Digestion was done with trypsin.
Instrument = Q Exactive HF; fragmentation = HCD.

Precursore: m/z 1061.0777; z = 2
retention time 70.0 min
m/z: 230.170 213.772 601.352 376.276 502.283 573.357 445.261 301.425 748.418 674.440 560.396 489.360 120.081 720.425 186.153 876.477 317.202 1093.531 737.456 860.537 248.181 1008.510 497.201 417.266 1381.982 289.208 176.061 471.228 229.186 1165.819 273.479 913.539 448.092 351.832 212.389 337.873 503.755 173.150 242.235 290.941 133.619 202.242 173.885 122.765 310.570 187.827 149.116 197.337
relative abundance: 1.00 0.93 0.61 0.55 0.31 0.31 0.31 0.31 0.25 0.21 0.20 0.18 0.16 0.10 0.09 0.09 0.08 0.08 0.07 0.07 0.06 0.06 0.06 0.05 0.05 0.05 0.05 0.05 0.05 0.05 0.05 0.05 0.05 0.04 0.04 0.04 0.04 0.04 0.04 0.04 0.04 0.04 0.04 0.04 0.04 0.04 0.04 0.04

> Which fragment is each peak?
  120.081 immonium F
  230.170 whole tag
  289.208 a1
  317.202 b1
  376.276 y1
  417.266 a2
  445.261 b2
  489.360 y2
  502.283 b3
  560.396 y3
  573.357 a4
  601.352 b4
  674.440 y4
  720.425 a5
  748.418 b5
  860.537 y6
  876.477 b6
  1093.531 b8

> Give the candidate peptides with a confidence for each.
  [TMT6plex]-SQGVFQC[Carbamidomethyl]GPASVNAIK[TMT6plex] - 99%

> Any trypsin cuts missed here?
Missed sites: 0.